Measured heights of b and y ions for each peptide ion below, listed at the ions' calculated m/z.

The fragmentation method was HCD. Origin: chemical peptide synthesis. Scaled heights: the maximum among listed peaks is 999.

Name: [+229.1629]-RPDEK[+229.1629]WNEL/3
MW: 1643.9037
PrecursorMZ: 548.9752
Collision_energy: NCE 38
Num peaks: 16
132.102 90 y1
193.639 110 b1(2+)
299.679 999 b3(2+)
364.200 110 b4(2+)
375.187 20 y3
386.271 110 b1
542.829 110 b5(2+)
598.351 160 b3
630.327 30 y8(2+)
635.869 70 b6(2+)
692.891 120 b7(2+)
727.394 90 b4
757.412 40 b8(2+)
918.525 50 y5
1047.567 130 y6
1259.647 40 y8

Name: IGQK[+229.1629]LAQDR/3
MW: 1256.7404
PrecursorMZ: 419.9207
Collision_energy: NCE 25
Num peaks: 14
171.113 70 b2
175.119 110 y1
290.146 10 y2
299.171 40 b3
301.666 10 y5(2+)
328.718 170 b4(2+)
385.260 10 b5(2+)
418.204 160 y3
480.295 330 y6(2+)
489.242 330 y4
544.325 260 y7(2+)
572.835 999 y8(2+)
602.326 270 y5
656.429 50 b4

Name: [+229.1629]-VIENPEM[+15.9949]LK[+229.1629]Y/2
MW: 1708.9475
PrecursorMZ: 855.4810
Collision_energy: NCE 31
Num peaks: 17
329.239 999 b1
442.323 519 b2
513.281 60 y6(2+)
539.339 330 y2
571.365 849 b3
652.423 240 y3
685.408 899 b4
764.944 430 b9(2+)
799.459 110 y4
911.504 300 b6
928.501 50 y5
1025.554 380 y6
1058.539 160 b7
1139.597 250 y7
1171.623 100 b8
1268.639 190 y8
1381.724 240 y9

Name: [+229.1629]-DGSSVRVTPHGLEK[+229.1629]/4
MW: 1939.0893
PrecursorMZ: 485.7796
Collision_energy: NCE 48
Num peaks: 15
345.197 170 b1
376.276 440 y1
402.219 240 b2
406.745 30 y5(2+)
416.230 999 b6(2+)
422.565 20 b10(3+)
465.764 240 b7(2+)
489.251 140 b3
505.318 360 y2
516.288 729 b8(2+)
564.814 40 b9(2+)
576.283 220 b4
618.402 70 y3
812.483 10 y5
831.452 20 b6

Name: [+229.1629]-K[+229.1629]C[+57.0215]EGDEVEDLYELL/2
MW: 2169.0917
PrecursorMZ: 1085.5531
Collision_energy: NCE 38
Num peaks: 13
132.102 10 y1
245.186 30 y2
587.428 30 b1
638.834 100 b7(2+)
703.355 100 b8(2+)
760.869 999 b9(2+)
817.411 140 b10(2+)
876.501 10 b3
898.943 20 b11(2+)
963.464 20 b12(2+)
1048.550 30 b5
1177.592 20 b6
1520.730 30 b9

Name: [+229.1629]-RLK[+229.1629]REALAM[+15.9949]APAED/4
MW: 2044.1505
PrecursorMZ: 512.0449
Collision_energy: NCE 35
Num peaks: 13
134.045 669 y1
263.087 50 y2
431.177 30 y4
466.310 40 b8(3+)
515.322 420 b9(3+)
539.001 829 b10(3+)
571.352 440 b11(3+)
595.031 999 b12(3+)
638.045 370 b13(3+)
698.961 20 b8(2+)
772.479 40 b9(2+)
807.998 60 b10(2+)
892.042 30 b12(2+)

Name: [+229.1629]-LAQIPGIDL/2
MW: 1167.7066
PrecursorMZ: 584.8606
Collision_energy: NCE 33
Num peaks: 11
132.102 50 y1
247.129 220 y2
343.254 40 b1
360.213 20 y3
414.291 50 b2
514.287 410 y5
542.350 679 b3
655.434 999 b4
809.508 360 b6
922.592 130 b7
1037.619 50 b8

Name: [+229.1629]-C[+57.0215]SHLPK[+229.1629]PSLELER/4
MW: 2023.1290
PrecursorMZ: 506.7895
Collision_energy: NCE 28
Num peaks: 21
175.119 40 y1
307.650 509 b3(2+)
364.192 210 b4(2+)
394.567 130 b6(3+)
417.246 20 y3
422.232 110 y7(2+)
433.261 70 y9(3+)
470.955 40 y10(3+)
477.233 30 b2
536.638 10 b10(3+)
546.288 20 y4
591.347 40 b6(2+)
600.861 60 y8(2+)
614.292 250 b3
617.346 10 b12(3+)
649.388 999 y9(2+)
659.372 20 y5
705.930 40 y10(2+)
727.376 40 b4
746.404 20 y6
843.457 60 y7

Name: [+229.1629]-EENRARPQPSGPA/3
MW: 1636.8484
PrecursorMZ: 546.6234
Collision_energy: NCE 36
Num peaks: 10
187.108 939 y2
244.129 500 y3
359.213 166 b1
379.703 155 b4(2+)
428.214 999 y5
488.255 559 b2
575.807 785 y11(2+)
605.828 107 b8(2+)
640.329 131 y12(2+)
726.381 701 b11(2+)